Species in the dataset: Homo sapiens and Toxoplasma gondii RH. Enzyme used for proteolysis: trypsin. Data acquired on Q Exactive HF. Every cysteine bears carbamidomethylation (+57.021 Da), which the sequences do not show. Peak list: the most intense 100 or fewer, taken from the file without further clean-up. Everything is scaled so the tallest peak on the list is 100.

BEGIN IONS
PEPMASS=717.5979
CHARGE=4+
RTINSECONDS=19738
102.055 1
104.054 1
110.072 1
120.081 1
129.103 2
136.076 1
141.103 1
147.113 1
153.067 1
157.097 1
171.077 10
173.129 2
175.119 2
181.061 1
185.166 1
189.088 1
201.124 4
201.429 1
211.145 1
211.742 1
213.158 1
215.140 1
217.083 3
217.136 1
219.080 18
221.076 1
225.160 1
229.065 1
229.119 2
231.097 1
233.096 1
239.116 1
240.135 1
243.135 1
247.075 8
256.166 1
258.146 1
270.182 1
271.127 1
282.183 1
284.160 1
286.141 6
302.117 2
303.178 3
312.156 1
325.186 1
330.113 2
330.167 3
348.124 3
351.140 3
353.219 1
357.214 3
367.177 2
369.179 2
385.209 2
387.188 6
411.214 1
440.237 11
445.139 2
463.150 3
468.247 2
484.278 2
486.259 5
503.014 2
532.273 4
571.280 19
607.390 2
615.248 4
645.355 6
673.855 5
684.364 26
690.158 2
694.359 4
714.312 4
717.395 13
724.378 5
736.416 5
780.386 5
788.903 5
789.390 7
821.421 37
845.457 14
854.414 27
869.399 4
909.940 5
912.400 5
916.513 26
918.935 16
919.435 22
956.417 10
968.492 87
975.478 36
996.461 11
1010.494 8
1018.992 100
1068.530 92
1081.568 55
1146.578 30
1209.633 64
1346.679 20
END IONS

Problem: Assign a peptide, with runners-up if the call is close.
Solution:
1. DMTDLGVVSLEMETHQIFHLMHQR (near certain)

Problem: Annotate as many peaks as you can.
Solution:
mz,ion
175.119,y1
303.178,y2
440.237,y3
571.280,y4
286.141,y4 2+
684.364,y5
821.421,y6
411.214,y6 2+
968.492,y7
1081.568,y8
1209.633,y9
1346.679,y10
673.855,y10 2+
724.378,y11 2+
788.903,y12 2+
854.414,y13 2+
918.935,y14 2+
975.478,y15 2+
1018.992,y16 2+
1068.530,y17 2+
1146.578,y19 2+
247.075,b2
348.124,b3
463.150,b4
780.386,y12-NH3 2+
909.940,y14-H2O 2+
1010.494,y16-NH3 2+
229.065,b2-H2O
330.113,b3-H2O
445.139,b4-H2O
615.248,b6-H2O
714.312,b7-H2O
219.080,a2
129.103,int(GV-CO)
157.097,int(GV)
173.129,int(SL-CO)
189.088,int(TD-CO)
201.124,int(SL)
215.140,int(LE-CO)
217.083,int(TD)
229.119,int(DL)
231.097,int(ET)
233.096,int(MT)
239.116,int(TH)
243.135,int(LE)
256.166,int(GVV)
270.182,int(LGV)
312.156,int(TDL-H2O)
330.167,int(TDL)
385.209,int(DLGV)
387.188,int(TDLG)
102.055,imm. E
104.054,imm. M
110.072,imm. H
120.081,imm. F
919.435,y14 2+ isotope